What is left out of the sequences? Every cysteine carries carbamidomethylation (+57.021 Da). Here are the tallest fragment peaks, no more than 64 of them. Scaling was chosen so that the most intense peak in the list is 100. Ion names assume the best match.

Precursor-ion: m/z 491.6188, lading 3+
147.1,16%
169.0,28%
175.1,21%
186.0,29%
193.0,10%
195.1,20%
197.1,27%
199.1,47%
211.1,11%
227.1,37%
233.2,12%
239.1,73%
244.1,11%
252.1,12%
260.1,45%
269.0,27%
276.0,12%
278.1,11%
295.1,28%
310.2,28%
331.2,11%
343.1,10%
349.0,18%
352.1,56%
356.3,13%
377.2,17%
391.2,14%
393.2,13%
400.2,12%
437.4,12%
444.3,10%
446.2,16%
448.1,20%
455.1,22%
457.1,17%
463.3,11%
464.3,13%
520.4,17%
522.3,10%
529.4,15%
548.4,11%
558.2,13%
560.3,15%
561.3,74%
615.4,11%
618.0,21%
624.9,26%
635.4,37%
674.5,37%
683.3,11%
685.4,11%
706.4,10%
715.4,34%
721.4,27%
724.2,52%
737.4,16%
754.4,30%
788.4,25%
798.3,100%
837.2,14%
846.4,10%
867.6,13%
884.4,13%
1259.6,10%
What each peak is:
- y5, 561.3
- b2, 239.1
- b3, 352.1
- y6, 674.5
- y7, 788.4
- y11++, 618.0
- y1, 175.1
- y3, 377.2
- b7-H2O++, 391.2
- y2, 276.0
- b7++, 400.2
- a2, 211.1
- b5, 548.4
- y8++, 463.3
- b6, 685.4
- b6++, 343.1
Best match: THIPVHNLALTTR (prob. 99%)
Modified residues: none; Elemental formula: C65H109N21O18; Theoretical neutral mass: 1471.8259 Da; Mass error: +5.8 ppm; Intensity explained: 29%; Backbone bonds with an ion: 9 of 12; Precursor neutral mass: 1471.835 Da

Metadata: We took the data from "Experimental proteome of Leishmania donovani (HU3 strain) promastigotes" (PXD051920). The biological material was derived from Leishmania donovani. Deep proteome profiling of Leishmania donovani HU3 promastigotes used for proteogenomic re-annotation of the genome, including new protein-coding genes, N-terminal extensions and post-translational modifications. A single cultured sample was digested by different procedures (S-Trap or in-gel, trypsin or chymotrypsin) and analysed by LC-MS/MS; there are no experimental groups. Sample details: strain: HU3; material: promastigote cells; time: mid-logarithmic growth phase; medium: RPMI with 10% fetal bovine serum and hemin. Peptides were generated by digestion with trypsin. Acquired on LTQ Orbitrap Velos. Fragment masses are of low resolution, good to about 0.5 m/z.